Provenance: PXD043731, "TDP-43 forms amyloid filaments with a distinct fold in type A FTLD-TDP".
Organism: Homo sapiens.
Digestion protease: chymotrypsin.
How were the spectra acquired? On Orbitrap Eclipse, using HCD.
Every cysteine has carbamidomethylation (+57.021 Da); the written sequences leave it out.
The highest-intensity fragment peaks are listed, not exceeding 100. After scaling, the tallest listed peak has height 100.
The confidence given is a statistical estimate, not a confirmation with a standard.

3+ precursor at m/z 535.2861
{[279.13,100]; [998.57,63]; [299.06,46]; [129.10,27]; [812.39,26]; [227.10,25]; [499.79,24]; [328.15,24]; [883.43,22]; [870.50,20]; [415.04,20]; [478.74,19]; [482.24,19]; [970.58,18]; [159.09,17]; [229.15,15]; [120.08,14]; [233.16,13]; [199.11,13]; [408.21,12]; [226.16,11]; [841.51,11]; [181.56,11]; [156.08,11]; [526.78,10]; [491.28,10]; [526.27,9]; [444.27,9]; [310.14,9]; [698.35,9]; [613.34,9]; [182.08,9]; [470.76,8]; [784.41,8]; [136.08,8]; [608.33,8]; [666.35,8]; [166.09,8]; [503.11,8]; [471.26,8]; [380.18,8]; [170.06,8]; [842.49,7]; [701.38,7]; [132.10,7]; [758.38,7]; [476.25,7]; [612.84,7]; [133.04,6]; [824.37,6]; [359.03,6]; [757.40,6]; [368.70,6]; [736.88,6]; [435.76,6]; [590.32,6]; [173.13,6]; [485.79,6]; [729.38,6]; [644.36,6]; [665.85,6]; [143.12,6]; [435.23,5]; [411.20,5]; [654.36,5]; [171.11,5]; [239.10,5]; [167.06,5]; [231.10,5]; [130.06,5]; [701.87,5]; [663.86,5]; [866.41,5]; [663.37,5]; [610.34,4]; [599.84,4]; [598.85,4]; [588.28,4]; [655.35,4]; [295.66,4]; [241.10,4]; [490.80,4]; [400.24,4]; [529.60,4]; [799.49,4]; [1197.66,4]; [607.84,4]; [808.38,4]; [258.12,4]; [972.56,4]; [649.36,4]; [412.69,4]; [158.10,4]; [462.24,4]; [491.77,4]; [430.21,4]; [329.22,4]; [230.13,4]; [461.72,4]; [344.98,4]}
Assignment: KLVRTGGSAQPETPY (probable, 90%)
Mods: none; Monoisotopic mass: 1602.8366 Da; Precursor error: -0.1 ppm; Backbone bonds with an ion: 6 of 14; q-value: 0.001; Protein: Laminin subunit beta-2 (LAMB2, P55268); Taxon: Homo sapiens; Residues whose order the peaks leave open: K1-S8, P11-E12
Fragment annotation:
- 279.13: y2
- 998.57: b10
- 499.79: b10^2
- 328.15: int PET
- 870.50: b9
- 970.58: a10
- 491.28: b10-NH3^2
- 310.14: int PET-H2O
- 613.34: b12^2 iso1
- 182.08: y1
- 136.08: imm. Y
- 380.18: y3
- 612.84: b12^2
- 435.76: b9^2
- 729.38: y14-H2O^2
- 654.36: b13-H2O^2
- 663.37: b13^2
- 400.24: b8^2
- 529.60: p-NH3^3
- 799.49: b8